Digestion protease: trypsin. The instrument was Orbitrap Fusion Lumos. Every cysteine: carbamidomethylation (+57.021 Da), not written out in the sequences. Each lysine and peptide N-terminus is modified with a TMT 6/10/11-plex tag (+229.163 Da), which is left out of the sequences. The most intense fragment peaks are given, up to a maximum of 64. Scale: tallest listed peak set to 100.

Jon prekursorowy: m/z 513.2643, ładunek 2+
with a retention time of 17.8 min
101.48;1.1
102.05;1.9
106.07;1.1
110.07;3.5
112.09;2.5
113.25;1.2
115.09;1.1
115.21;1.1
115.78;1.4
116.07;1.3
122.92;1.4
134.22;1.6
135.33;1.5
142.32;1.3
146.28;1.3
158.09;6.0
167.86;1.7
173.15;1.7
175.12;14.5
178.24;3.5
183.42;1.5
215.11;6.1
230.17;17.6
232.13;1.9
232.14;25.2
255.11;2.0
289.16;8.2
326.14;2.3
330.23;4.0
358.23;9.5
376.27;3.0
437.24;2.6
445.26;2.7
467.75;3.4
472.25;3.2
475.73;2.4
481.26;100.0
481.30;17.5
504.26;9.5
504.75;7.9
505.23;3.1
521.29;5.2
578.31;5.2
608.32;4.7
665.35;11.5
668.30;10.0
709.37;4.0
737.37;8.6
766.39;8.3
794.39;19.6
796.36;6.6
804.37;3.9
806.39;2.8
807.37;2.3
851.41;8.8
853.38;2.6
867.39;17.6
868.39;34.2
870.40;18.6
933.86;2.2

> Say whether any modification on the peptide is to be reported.
No, none.

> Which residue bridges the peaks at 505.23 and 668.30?
Delta = 163.07; match: tyrosine (Y) (residue mass 163.06).

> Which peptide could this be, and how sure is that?
QYGSEGR (99%)

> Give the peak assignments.
| m/z | ion |
|---|---|
| 232.14 | y2 |
| 794.39 | b5 |
| 230.17 | tag ion |
| 175.12 | y1 |
| 665.35 | b4 |
| 668.30 | y6 |
| 358.23 | b1 |
| 504.26 | prec-H2O^2 |
| 851.41 | b6 |
| 766.39 | a5 |
| 504.75 | prec-NH3^2 |
| 215.11 | y2-NH3 |
| 158.09 | y1-NH3 |
| 521.29 | b2 |
| 578.31 | b3 |
| 330.23 | a1 |
| 505.23 | y5 |
| 112.09 | imm R-NH3 |
| 102.05 | imm E |

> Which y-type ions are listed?
y1, y2, y5 and y6.

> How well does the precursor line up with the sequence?
The calculated m/z is 513.2643, so the error is 0.0 ppm.

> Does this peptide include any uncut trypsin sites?
No, none.

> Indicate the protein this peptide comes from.
GOLD domain-containing protein (TMED9, A0ABI7ZJ29), residues 124 to 130; the same sequence is also encoded elsewhere (other genes: 1).